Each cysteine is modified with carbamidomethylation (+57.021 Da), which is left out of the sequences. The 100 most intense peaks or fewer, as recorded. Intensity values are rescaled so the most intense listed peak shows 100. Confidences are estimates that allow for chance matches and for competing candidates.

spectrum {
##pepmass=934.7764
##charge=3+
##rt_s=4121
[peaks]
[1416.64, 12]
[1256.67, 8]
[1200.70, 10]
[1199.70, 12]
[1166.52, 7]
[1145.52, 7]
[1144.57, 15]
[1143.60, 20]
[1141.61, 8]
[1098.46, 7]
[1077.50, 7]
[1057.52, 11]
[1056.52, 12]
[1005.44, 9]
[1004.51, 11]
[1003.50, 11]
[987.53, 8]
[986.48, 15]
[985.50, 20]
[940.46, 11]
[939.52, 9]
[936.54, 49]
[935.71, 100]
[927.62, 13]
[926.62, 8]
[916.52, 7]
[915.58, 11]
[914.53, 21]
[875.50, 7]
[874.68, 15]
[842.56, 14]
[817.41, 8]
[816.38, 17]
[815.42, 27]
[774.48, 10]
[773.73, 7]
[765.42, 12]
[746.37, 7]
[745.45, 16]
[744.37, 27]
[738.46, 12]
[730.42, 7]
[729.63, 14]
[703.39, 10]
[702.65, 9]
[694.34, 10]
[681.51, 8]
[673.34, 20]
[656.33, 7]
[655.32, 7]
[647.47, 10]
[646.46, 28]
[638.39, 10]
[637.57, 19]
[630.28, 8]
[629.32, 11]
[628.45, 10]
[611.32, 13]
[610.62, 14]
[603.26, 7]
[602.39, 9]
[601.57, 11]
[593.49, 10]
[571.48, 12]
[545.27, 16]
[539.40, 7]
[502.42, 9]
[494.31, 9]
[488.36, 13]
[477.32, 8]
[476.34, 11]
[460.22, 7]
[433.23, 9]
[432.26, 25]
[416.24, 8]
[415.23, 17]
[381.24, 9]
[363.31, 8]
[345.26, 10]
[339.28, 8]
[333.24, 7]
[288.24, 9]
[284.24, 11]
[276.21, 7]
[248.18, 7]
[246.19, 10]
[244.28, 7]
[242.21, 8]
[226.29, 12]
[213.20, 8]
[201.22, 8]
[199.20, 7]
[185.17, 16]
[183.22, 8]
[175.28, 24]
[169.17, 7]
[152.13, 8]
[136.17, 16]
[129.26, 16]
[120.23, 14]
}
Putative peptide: QYHEANNM(+15.99)TDALAALSAAVAAQLPCR, 0.90
Error: -5.4 ppm
Matched intensity: 28%
Backbone bonds with an ion: 13 of 25
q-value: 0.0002
Observed mass: 2801.307 Da
Order not fixed by the main ion series: Q1-A5, N6-A11, L12-A13, P24-R26
Marked peaks: y3 432.26, y4 545.27, y5 673.34, y6 744.37, y7 815.42, y8 914.53, y9 985.50, y10 1056.52, y11 1143.60, y12 1256.67, b5 629.32, b11²⁺ 646.46, b13²⁺ 738.46, b14²⁺ 773.73, immonium Y 136.17, y3 iso1 433.23, y6 iso1 745.45, y7 iso1 816.38, y8 iso1 915.58, y9 iso1 986.48, y11 iso1 1144.57

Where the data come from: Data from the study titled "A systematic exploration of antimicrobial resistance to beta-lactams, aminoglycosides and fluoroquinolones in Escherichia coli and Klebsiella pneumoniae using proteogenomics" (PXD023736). The biological material was derived from Escherichia coli. Proteins were cut into peptides with trypsin. Fragmentation was carried out by HCD, with Orbitrap Fusion Lumos as the instrument. Fragments were measured at unit resolution, so match them within 0.5 m/z.